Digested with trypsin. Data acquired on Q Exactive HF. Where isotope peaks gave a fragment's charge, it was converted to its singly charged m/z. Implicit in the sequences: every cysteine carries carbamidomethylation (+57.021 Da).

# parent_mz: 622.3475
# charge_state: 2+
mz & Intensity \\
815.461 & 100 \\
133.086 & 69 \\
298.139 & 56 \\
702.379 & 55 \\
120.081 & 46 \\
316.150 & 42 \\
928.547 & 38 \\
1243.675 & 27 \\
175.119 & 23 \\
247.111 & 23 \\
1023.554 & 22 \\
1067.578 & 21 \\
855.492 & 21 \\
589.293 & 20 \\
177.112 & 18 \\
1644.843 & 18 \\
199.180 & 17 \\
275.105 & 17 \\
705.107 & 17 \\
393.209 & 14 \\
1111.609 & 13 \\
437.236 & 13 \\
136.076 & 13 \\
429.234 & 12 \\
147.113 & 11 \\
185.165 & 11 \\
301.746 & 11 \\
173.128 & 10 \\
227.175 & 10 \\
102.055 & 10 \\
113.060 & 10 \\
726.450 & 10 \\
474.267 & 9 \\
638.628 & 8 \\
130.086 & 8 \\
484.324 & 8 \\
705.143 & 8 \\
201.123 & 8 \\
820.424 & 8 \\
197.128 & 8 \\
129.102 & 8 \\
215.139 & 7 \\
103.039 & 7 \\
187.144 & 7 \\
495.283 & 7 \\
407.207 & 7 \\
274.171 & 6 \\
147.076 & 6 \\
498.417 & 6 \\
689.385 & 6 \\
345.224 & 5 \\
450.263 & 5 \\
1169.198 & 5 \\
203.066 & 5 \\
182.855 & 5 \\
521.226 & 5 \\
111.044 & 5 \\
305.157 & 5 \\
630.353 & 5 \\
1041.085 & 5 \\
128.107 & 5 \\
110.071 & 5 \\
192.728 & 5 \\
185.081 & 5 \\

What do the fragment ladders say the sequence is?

The precursor is at m/z 622.3475, its charge is 2+, and its neutral mass is 1242.680 Da.

y ladder as read from the C-terminus, with water plus a proton (19.018) as the base:
y1 175.119: +156.101 = R
y3 345.224: +170.105 = perhaps A + V, or G + L/I (order unknown)
y4 474.267: +129.043 = E
y5 589.293: +115.026 = D
y6 702.379: +113.086 = L/I
y7 815.461: +113.082 = L/I
y8 928.547: +113.086 = L/I
How far from the last y ion to MH+? 315.14 = perhaps E + W (order unknown)

Starting from a proton (1.007), the b series reads from the N-terminus:
b2 203.066: +202.059 = perhaps A + M, or D + S (order unknown)
b3 316.150: +113.084 = L/I
b4 429.234: +113.084 = L/I

What the steps support is [202.059 Da]LLLLDE[170.105 Da]R; they leave the rest open. Each L may be isoleucine.

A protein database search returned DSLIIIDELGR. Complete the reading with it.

202.059: DS, 202.059 by calculation
170.105: LG, 170.106 by calculation
Calculated mass 1242.682 Da; observed 1242.680 Da.

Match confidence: 0.99
Ions assigned: 102.06 is imm. E; 175.12 is y1; 203.07 is b2; 298.14 is b3-H2O; 316.15 is b3; 345.22 is y3; 429.23 is b4; 474.27 is y4; 589.29 is y5; 702.38 is y6; 815.46 is y7; 928.55 is y8